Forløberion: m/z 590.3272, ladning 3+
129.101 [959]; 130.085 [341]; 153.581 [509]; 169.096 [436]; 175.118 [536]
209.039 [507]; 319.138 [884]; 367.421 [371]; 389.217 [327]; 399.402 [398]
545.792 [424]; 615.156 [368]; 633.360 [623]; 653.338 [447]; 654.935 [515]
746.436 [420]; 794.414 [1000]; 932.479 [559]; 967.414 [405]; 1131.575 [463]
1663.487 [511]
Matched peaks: {"175.118": "y1", "794.414": "y7", "1131.575": "y10"}
Rank 1: KPALDISIHSSFLANR
Estimated probability: 60%
Observed mass: 1767.960 Da

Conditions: This one is from Nitrospira moscoviensis. Digest: trypsin. The measurements were made on Q Exactive.